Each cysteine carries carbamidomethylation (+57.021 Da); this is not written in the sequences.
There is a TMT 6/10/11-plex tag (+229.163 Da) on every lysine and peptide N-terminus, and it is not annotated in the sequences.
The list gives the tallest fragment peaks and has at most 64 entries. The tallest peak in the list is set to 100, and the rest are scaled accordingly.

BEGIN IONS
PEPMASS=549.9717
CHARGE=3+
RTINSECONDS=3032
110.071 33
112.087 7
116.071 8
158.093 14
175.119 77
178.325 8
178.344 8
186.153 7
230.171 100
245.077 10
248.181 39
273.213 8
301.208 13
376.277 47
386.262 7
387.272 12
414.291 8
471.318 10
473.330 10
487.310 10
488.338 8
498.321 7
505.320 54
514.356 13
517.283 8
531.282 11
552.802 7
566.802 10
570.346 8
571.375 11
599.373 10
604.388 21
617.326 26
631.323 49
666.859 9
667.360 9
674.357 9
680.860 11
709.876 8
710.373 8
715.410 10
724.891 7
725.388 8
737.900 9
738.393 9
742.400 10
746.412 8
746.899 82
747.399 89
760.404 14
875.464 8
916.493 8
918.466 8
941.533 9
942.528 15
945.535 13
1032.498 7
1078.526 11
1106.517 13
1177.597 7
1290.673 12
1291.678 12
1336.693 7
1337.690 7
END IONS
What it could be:
  ALGQNPTQAEVLR, carrying a sodium ion in place of a proton (+21.982 Da) at an undetermined site (90%)
From protein: Myosin light chain 3 (MYL3, P08590) | Precursor neutral mass: 1646.893 Da
Annotation: 175.12 is y1, 387.27 is y3, 1177.60 is y10, 674.36 is y12²⁺, 301.21 is b1, 414.29 is b2, 471.32 is b3, 599.37 is b4, 158.09 is y1-NH3, 918.47 is y8-NH3, 273.21 is a1, 571.38 is a4, 112.09 is imm. R-NH3, 230.17 is tag ion

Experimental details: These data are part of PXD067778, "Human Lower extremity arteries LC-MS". Sampled organism(s): Homo sapiens. Sample conditions: material: lower extremity artery. Enzyme: trypsin. Fragmentation by HCD; spectra measured on TripleTOF 5600.